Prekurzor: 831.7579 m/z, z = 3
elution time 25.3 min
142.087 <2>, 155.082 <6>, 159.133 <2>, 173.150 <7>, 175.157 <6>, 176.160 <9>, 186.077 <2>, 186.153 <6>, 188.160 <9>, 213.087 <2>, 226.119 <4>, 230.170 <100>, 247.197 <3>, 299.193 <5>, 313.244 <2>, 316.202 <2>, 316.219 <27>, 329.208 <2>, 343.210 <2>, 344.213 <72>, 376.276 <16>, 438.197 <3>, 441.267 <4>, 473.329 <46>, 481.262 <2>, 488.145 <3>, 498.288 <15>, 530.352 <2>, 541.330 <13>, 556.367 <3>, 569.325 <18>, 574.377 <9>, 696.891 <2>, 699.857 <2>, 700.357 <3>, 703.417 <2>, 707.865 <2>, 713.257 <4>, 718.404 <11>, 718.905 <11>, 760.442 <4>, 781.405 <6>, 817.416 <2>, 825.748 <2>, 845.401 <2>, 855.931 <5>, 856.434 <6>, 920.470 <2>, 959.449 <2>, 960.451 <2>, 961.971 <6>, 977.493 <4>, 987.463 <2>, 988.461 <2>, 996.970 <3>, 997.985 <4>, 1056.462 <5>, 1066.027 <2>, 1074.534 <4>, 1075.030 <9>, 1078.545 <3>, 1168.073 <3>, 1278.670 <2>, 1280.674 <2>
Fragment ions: 230.170 -> intact tag | 344.213 -> b1+ | 473.329 -> y2+ | 316.219 -> a1+ | 569.325 -> b4+ | 376.276 -> y1+ | 498.288 -> b3+ | 541.330 -> a4+ | 718.905 -> y9++ M+1 | 718.404 -> y9++ | 1075.030 -> y16++ M+1 | 574.377 -> y3+ | 961.971 -> y13++ | 781.405 -> b6+ | 155.082 -> int PG | 856.434 -> y11++ M+1 | 1056.462 -> b8+ | 855.931 -> y11++ | 226.119 -> int PGA | 977.493 -> y7+ | 1074.534 -> y16++ | 760.442 -> y5+ | 441.267 -> b2+ | 1078.545 -> y8+ | 488.145 -> int PN(deam)C(cam)D | 438.197 -> int PGAPN(deam) | 556.367 -> y3-H2O+ | 343.210 -> y4-H2O++ | 213.087 -> int PN(deam) | 920.470 -> y6+ | 481.262 -> b3-NH3+ | 959.449 -> b14++ | 845.401 -> int PN(deam)C(cam)DK(tmt) | 703.417 -> y4+
Peptide call: (tmt)-NPGAPN(deam)C(cam)DK(tmt)TGC(cam)GETPK(tmt) selected as M+2 (confidence 90%)
Mods: a TMT 6/10/11-plex tag on the N-terminus, deamidation on N6, carbamidomethylation on C7, a TMT 6/10/11-plex tag on K9, carbamidomethylation on C12 and a TMT 6/10/11-plex tag on K17 | Monoisotopic mass: 2490.2451 Da | Share of listed intensity explained: 81% | Bond coverage: 14 of 16 | From protein: Sarcalumenin (Srl, Q7TQ48) | Protein's organism: Mus musculus | Observed mass: 2492.252 Da (M+2 peak)

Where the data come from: The analysed material came from Mus musculus. Conditions of this sample: strain: C57BL/6 background; material: tibialis anterior muscle; health: mixed: healthy and Duchenne muscular dystrophy models; time: 16 weeks of age; multiplexed genotypes: wild type, mdx, mdx52 (3 mice each); fraction: IEF fraction 50. Enzymatic digestion was performed using trypsin. MS instrument: Q Exactive | fragmentation: HCD.